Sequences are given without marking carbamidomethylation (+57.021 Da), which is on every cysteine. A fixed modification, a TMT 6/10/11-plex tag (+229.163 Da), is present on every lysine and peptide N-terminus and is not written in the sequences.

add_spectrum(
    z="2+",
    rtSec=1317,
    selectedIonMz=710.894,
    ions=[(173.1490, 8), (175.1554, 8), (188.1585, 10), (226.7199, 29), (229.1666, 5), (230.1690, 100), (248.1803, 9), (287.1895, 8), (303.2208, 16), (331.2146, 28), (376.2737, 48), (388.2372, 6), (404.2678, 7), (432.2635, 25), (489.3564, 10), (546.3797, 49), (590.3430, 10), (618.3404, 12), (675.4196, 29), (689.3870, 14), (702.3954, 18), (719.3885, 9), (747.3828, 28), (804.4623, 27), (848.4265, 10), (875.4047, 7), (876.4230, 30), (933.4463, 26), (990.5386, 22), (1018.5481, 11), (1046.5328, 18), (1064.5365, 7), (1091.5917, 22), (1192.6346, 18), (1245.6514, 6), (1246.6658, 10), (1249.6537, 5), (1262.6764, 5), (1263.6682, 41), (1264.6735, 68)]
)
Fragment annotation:
cleaved tag	230.1690
y(3)	546.3797
y(1)	376.2737
b(1)	331.2146
a(1)	303.2208
y(2)	489.3564
b(5)	875.4047
Match: TNWEDGLK (confident, 99%)
PTMs: only the fixed ones
Explained intensity: 32%
Bonds covered: 4 of 7
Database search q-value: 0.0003
Order not fixed by the main ion series: N2-D5
Further peaks fit a co-eluting peptide: TTWEEGLK (2+, m/z 711.40): b(2) 432.2635, b(3) 618.3404, y(4) 675.4196, b(4) 747.3828, y(5) 804.4623, b(5) 876.4230, b(6) 933.4463, y(6) 990.5386, b(7) 1046.5328, y(7) 1091.5917

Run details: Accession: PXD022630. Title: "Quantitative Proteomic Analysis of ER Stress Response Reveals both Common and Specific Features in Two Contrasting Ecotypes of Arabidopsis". Source organism: Arabidopsis thaliana. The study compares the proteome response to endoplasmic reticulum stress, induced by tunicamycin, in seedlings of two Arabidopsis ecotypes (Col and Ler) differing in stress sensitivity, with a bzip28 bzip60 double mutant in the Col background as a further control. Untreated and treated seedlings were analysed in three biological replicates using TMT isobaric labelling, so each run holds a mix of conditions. Experimental condition: material: whole seedlings. Proteins were proteolysed with trypsin. How were the spectra acquired? On Q Exactive, using HCD.